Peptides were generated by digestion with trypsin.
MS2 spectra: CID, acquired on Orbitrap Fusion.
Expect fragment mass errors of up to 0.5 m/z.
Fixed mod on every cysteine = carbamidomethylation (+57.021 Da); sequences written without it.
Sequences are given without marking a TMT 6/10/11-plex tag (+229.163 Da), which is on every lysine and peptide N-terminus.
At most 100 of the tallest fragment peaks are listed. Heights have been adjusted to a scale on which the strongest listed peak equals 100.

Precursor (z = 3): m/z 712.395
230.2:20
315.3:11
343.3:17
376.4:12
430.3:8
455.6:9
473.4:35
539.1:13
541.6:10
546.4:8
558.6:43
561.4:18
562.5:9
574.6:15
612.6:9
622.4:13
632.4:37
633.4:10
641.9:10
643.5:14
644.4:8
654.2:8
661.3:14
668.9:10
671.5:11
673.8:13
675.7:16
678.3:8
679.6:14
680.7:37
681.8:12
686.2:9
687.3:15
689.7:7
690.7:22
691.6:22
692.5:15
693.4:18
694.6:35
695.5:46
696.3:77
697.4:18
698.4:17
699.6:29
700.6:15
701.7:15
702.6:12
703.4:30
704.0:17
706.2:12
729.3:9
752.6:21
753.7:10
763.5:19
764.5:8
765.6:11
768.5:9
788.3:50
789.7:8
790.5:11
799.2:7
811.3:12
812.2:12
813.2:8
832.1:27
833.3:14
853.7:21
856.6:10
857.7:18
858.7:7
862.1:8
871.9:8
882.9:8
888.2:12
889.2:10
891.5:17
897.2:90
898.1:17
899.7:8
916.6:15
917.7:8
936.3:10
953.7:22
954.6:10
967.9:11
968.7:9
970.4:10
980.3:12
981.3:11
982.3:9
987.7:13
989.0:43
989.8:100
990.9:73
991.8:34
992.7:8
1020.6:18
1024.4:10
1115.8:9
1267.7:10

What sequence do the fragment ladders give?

Since the precursor at m/z 712.395 has charge 3+, its neutral mass is 2134.163 Da.

Reading the y ions from the C-terminus, with water plus a proton (19.018) as the start:
y1 376.4: +357.4 = K(+229.16)
y2 473.4: +97.0 = P
y? 916.6: +443.2 = residues not identified by this step
y? 987.7: +71.1 = A
y? 1115.8: +128.1 = maybe Q, or A + G; order not shown
Delta mass, final y ion to intact peptide (MH+): 1019.4 = residues not identified by this step

b ions, from the N-terminus, starting at a proton (1.007):
b1 343.3: +342.3 = L/I with the terminal +229.16
b2 430.3: +87.0 = S
b3 561.4: +131.1 = M
b4 632.4: +71.0 = A
b5 763.5: +131.1 = M
b6 891.5: +128.0 = Q
b7 1020.6: +129.1 = E

Combined: LSMAMQE[gap 128.1]A[gap 443.2]PK. These steps give only the mass of each gap. Read L as L or I.

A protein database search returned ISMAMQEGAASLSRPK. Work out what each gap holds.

128.1 = GA (calculated 128.059)
443.2 = SLSR (calculated 443.249)
Its calculated mass is 2134.164 Da, and the precursor gives 2134.163.

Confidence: confident
Explained peaks: a(1) or y(3)++ = 315.3 | b(1) = 343.3 | y(1) = 376.4 | b(2) = 430.3 | y(2) = 473.4 | y(9)++ = 558.6 | b(3) = 561.4 | b(3) isotope = 562.5 | b(4) = 632.4 | b(4) isotope = 633.4 | b(11)++ = 654.2 | y(12)++ = 752.6 | b(5) = 763.5 | b(5) isotope = 764.5 | y(13)++ = 788.3 | b(14)++ = 832.1 | y(14)++ = 853.7 | b(6) = 891.5 | y(15)++ = 897.2 | y(6)-NH3 = 899.7 | y(6) = 916.6 | y(6) isotope = 917.7 | y(7) = 987.7 | b(7) = 1020.6 | y(9) = 1115.8